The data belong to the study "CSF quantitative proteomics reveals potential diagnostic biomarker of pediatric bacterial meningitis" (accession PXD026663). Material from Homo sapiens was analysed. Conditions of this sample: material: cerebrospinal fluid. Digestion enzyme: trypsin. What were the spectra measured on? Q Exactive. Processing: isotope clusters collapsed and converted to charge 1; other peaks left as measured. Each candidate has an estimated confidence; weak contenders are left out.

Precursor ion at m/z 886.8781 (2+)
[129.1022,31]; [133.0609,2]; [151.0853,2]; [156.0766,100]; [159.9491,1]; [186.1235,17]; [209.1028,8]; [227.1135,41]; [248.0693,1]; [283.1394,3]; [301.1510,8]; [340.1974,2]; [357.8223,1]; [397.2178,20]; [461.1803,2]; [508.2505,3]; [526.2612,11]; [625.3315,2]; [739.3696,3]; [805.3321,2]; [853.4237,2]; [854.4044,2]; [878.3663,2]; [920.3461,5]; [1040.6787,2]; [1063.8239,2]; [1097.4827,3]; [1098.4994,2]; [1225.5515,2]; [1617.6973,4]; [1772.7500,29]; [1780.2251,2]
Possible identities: {"GKDC(+57.02)SQEDNNVEGLAH": "99%"}
Modified residues: carbamidomethylation on C4
Mass error: -0.8 ppm
From protein: Neurexin-1 (NRXN1, Q9ULB1)
Species: Homo sapiens
Peak identities: 156.0766 [y1], 186.1235 [b2], 209.1028 [y2-H2O], 227.1135 [y2], 248.0693 [internal C(+57.02)S], 283.1394 [b3-H2O], 301.1510 [b3], 340.1974 [y3], 397.2178 [y4], 461.1803 [b4], 508.2505 [y5-H2O], 526.2612 [y5], 625.3315 [y6], 739.3696 [y7], 853.4237 [y8], 878.3663 [precursor-NH3++], 920.3461 [b8], 1097.4827 [y10], 1225.5515 [y11], 1617.6973 [b15], 1772.7500 [precursor]